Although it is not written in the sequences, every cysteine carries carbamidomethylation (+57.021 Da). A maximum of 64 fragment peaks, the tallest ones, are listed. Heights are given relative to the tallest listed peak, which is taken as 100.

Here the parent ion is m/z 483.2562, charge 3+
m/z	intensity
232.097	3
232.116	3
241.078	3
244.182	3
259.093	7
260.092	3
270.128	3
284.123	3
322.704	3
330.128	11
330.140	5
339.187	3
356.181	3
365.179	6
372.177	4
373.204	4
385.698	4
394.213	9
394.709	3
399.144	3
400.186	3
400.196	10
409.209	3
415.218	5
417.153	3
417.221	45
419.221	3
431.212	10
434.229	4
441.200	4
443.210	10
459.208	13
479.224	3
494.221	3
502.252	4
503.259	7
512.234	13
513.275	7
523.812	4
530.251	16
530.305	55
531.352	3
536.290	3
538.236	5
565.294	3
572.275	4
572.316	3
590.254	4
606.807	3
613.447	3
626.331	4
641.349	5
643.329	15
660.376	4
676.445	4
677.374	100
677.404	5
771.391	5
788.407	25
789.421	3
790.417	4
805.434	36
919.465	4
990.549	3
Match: SLEEAIQFINQR (high)
PTMs: none
Formula: C63H102N18O21
Calculated monoisotopic mass: 1446.7467 Da
Backbone bonds with an ion: 6 of 11
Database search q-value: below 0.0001
Protein's organism: Homo sapiens
Observed mass: 1446.747 Da
Order not fixed by the main ion series: S1-E4, N10-R12
What each peak is: 417.221 -> y3+; 530.305 -> y4+; 677.374 -> y5+; 339.187 -> y5++; 805.434 -> y6+; 459.208 -> b4+; 530.251 -> b5+; 643.329 -> b6+; 771.391 -> b7+; 400.196 -> y3-NH3+; 513.275 -> y4-NH3+; 788.407 -> y6-NH3+; 394.709 -> y6-NH3++; 441.200 -> b4-H2O+; 512.234 -> b5-H2O+; 431.212 -> a4+; 502.252 -> a5+; 259.093 -> int(EE); 330.128 -> int(EEA); 372.177 -> int(LEE); 503.259 -> int(QFIN)

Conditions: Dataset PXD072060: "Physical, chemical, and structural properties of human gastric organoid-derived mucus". Species listed for the study: Homo sapiens and Sus scrofa domesticus. Proteins were proteolysed with trypsin. Tandem mass spectra were obtained on Bruker Daltonics timsTOF series.